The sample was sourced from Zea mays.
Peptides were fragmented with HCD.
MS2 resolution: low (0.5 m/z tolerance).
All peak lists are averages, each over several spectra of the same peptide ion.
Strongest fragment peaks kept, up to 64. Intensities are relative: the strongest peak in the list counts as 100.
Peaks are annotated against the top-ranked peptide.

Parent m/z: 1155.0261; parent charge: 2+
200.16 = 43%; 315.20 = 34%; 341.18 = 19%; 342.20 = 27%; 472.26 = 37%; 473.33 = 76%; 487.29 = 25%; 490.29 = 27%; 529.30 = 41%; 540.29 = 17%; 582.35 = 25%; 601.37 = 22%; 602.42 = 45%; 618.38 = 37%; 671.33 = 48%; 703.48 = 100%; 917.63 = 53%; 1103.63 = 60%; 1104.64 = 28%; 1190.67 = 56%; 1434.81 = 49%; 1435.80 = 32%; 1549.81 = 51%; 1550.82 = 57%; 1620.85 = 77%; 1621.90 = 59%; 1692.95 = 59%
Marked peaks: 472.26 (b5-H2O), 473.33 (y4), 490.29 (b5), 529.30 (b6-H2O), 601.37 (b7-NH3), 602.42 (y5), 618.38 (b7), 671.33 (b8-H2O), 703.48 (y6), 917.63 (y8), 1103.63 (y10), 1104.64 (y10 iso1), 1190.67 (y11), 1434.81 (y13), 1435.80 (y13 iso1), 1549.81 (y14), 1550.82 (y14 iso1), 1620.85 (y15), 1621.90 (y15 iso1)
Top hit: ATMDAGAAADDESGETITEVNIK
ID confidence: near certain
Calculated mass: 2308.0377 Da